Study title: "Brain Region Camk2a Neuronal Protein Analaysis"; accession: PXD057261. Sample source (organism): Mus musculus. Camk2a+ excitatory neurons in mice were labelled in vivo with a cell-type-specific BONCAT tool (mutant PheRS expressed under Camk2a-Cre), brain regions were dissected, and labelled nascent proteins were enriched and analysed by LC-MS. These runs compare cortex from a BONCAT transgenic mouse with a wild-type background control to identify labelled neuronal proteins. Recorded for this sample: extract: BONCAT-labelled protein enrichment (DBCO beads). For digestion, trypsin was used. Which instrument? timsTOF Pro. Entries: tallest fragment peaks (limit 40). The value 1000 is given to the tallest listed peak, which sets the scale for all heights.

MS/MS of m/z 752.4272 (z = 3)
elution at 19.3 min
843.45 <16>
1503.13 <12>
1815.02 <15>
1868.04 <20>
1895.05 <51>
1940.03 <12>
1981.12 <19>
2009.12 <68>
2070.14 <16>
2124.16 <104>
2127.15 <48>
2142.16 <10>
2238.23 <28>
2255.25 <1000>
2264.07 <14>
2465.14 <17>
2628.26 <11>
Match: KGPASPTRPAAPRPTEAPLLDL
P(correct): 0.90
PTMs: none
Calculated monoisotopic mass: 2254.2434 Da
Precursor error: +7.3 ppm
Explained intensity: 88%
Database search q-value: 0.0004
Protein: Isoform 6 of Dynamin-1 (Dnm1, P39053-6)
Location: 843-864
Organism: Mus musculus
Stretches of unproven order: P3-S5, P6-A17, P18-L20
Fragment ions:
843.45 <16> b17^2
1503.13 <12> unknown
1815.02 <15> y17
1868.04 <20> unknown
1895.05 <51> unknown
1940.03 <12> unknown
1981.12 <19> a20
2009.12 <68> b20
2070.14 <16> y20
2124.16 <104> b21
2127.15 <48> y21
2142.16 <10> unknown
2238.23 <28> unknown
2255.25 <1000> parent
2264.07 <14> unknown
2465.14 <17> unknown
2628.26 <11> unknown